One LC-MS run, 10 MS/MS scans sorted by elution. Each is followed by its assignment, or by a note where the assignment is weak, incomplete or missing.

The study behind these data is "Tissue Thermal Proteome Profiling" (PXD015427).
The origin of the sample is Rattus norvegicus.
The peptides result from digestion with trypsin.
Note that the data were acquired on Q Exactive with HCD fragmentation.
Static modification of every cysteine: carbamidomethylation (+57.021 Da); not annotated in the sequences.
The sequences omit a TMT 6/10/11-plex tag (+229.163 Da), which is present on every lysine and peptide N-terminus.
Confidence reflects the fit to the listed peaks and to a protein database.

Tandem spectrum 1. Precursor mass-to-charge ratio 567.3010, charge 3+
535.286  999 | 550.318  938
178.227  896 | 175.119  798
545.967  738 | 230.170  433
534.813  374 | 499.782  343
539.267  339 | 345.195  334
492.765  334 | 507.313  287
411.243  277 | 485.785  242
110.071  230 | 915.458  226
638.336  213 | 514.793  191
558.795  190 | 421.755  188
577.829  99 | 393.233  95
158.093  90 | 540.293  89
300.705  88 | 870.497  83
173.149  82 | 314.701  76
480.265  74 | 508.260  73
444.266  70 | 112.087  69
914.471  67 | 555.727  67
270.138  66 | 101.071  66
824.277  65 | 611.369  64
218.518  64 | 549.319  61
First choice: RLEGGQQVGM[+15.9949]HSR
Conf.: 99%
Peak assignments: y1 175.119 | b3++ 314.701 | b6 870.497 | b7++ 499.782 | b8++ 549.319 | b9++ 577.829 | y1-NH3 158.093 | y5-CH4SO 539.267 | y6-CH4SO 638.336 | b3-NH3 611.369 | parent-CH4SO+++ 545.967 | Q immonium 101.071 | H immonium 110.071 | R-NH3 immonium 112.087 | whole tag 230.170

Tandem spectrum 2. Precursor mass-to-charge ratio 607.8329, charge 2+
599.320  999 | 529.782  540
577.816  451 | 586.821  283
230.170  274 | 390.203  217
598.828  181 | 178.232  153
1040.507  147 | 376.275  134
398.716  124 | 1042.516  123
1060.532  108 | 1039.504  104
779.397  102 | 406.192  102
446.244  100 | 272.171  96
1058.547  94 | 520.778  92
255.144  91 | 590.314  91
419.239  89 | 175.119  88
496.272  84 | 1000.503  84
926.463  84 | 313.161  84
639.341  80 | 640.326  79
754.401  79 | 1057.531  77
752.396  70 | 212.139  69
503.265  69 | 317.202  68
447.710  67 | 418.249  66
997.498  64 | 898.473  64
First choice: SEGHRFPR
Conf.: 99%
Peak assignments: y1 175.119 | y2 272.171 | y3 419.239 | b1 317.202 | b2 446.244 | b3 503.265 | b4 640.326 | b5++ 398.716 | b7++ 520.778 | y2-NH3 255.144 | y6-NH3 752.396 | b5-NH3 779.397 | b5-NH3++ 390.203 | b6-NH3 926.463 | a2 418.249 | parent-H2O++ 598.828 | parent-NH3++ 599.320 | whole tag 230.170

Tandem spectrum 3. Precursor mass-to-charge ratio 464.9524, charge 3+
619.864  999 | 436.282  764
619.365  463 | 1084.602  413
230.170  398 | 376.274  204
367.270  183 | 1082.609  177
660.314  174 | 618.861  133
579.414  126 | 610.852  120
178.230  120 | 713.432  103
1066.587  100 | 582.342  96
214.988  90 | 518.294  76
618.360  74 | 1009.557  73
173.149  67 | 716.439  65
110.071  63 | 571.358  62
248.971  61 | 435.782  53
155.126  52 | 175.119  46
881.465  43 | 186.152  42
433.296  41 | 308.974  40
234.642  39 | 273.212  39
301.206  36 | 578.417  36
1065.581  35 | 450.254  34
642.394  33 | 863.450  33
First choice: GGSNDKK
Conf.: 90%
Peak assignments: y1 376.274 | y2++ 367.270 | b5 660.314 | whole tag 230.170

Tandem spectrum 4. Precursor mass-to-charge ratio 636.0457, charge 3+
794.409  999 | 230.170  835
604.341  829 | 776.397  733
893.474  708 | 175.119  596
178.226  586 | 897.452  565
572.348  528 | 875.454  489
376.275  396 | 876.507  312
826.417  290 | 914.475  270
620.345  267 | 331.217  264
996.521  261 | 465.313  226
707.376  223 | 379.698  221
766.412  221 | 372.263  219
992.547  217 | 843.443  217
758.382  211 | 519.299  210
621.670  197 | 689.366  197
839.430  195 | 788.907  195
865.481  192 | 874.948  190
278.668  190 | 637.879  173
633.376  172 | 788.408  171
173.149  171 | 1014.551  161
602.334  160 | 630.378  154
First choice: KVGVSSEQQEK
Conf.: 90%
Peak assignments: y1 376.275 | y3 633.376 | b3++ 372.263 | b5++ 465.313 | parent-NH3+++ 630.378 | whole tag 230.170
Likely co-fragmented peptide: TSTTSSVVASAEQPRR/3 at m/z 636.01, with y1 175.119 | y2 331.217 | b3 519.299 | b4 620.345 | b5 707.376 | b6 794.409 | y7 843.443 | b7 893.474 | y8 914.475 | b8 992.547

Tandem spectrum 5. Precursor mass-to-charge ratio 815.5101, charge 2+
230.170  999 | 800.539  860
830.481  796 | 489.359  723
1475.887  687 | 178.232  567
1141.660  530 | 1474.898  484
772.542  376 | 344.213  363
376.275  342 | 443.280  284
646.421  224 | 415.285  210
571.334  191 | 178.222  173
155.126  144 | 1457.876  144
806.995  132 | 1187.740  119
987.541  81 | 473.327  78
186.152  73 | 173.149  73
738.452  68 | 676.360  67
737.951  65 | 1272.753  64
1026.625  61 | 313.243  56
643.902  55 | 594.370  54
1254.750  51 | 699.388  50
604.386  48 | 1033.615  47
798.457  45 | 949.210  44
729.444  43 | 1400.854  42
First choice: NVKPEDIK
Conf.: 99%
Peak assignments: y1 376.275 | y2 489.359 | y3 604.386 | y5 830.481 | y6 1187.740 | y6++ 594.370 | y7++ 643.902 | b1 344.213 | b2 443.280 | b3 800.539 | b5 1026.625 | b6 1141.660 | b6++ 571.334 | b7 1254.750 | a2 415.285 | a3 772.542 | parent-NH3++ 806.995 | internal KPED 699.388 | whole tag 230.170

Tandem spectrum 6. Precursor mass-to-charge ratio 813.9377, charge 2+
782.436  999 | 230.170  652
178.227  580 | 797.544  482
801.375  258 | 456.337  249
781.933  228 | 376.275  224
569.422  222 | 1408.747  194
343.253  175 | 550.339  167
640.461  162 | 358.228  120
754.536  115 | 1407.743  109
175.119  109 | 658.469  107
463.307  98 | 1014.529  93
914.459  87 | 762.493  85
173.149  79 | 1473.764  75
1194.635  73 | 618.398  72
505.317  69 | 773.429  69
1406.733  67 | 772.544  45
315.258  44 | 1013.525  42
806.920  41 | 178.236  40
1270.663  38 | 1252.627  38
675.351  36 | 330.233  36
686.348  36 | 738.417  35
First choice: GMGGAM[+15.9949]DLVSSK
Conf.: 55%
Could also be: GAPACREVPERR 15%; GM[+15.9949]GGAMDLVSSK 15%
Peak assignments, assuming the first: y1 376.275 | y2 463.307 | y3 550.339 | y5 762.493 | b6-CH4SO 686.348 | b7-CH4SO 801.375 | b8-CH4SO 914.459 | b9-CH4SO 1013.525 | parent-CH4SO++ 781.933 | whole tag 230.170

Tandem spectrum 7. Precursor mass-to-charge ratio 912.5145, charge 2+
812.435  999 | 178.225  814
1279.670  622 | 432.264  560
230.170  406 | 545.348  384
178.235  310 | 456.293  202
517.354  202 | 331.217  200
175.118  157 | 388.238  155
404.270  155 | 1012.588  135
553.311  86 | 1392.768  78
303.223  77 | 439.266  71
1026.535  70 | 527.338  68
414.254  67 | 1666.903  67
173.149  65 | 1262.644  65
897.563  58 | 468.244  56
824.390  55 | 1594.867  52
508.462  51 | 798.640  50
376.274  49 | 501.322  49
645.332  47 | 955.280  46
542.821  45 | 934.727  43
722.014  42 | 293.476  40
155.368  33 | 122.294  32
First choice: TTLPGVVDGANNPAIR
Conf.: 99%
Peak assignments: y1 175.118 | y4 456.293 | y8 812.435 | y10 1026.535 | y13 1279.670 | y14 1392.768 | b1 331.217 | b2 432.264 | b3 545.348 | b7 897.563 | b8 1012.588 | y4-NH3 439.266 | y5-NH3 553.311 | y13-NH3 1262.644 | b2-H2O 414.254 | b3-H2O 527.338 | a1 303.223 | a2 404.270 | a3 517.354 | internal PGVVD 468.244 | whole tag 230.170

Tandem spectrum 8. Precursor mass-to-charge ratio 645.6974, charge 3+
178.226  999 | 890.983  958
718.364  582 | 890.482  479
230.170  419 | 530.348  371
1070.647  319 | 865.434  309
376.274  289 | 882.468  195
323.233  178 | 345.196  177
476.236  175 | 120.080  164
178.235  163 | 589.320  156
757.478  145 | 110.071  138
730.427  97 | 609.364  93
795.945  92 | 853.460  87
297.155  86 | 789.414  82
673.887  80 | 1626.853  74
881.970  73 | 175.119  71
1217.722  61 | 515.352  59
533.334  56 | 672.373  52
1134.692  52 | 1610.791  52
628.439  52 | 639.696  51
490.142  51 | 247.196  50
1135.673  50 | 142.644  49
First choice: DMLEFPAQELRK
Conf.: 99%
Peak assignments: y1 376.274 | y3++ 323.233 | y7 1070.647 | y8 1217.722 | y8++ 609.364 | y9++ 673.887 | y10++ 730.427 | y11++ 795.945 | b1 345.196 | b2 476.236 | b3 589.320 | b4 718.364 | b5 865.434 | y2-NH3 515.352 | y3-NH3 628.439 | y4-NH3 757.478 | parent-H2O+++ 639.696 | internal PAQ 297.155 | F immonium 120.080 | whole tag 230.170

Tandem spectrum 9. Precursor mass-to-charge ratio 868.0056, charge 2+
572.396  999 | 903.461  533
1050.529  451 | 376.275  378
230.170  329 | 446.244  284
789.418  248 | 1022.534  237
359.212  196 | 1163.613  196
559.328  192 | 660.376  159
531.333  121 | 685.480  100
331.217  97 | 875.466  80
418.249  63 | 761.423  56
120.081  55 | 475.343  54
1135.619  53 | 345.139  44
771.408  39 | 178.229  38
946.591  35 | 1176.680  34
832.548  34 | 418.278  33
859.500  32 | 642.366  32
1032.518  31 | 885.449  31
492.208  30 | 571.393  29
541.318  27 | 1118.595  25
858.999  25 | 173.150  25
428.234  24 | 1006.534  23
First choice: ESITENFIPVK
Conf.: 99%
Peak assignments: y1 376.275 | y2 475.343 | y3 572.396 | y4 685.480 | y5 832.548 | y6 946.591 | y8 1176.680 | b1 359.212 | b2 446.244 | b3 559.328 | b4 660.376 | b5 789.418 | b6 903.461 | b7 1050.529 | b8 1163.613 | b2-H2O 428.234 | b3-H2O 541.318 | b4-H2O 642.366 | b5-H2O 771.408 | b6-H2O 885.449 | b7-H2O 1032.518 | a1 331.217 | a2 418.249 | a3 531.333 | a5 761.423 | a6 875.466 | a7 1022.534 | a8 1135.619 | parent-H2O++ 858.999 | internal TEN 345.139 | internal TENF 492.208 | F immonium 120.081 | whole tag 230.170 | parent-H2O++ isotope 859.500

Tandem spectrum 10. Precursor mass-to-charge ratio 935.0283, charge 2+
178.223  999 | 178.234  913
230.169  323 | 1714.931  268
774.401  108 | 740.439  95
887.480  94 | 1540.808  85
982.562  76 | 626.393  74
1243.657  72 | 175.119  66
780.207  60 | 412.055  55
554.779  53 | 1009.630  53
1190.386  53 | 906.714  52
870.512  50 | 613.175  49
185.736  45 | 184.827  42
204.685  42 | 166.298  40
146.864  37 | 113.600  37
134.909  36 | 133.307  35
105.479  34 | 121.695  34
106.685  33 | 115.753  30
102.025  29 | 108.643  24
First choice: VGECVIIENPLIQR
Conf.: 90%
Peak assignments: y1 175.119 | y5 626.393 | y6 740.439 | y8 982.562 | y13 1540.808 | b5 774.401 | b6 887.480 | b9 1243.657 | whole tag 230.169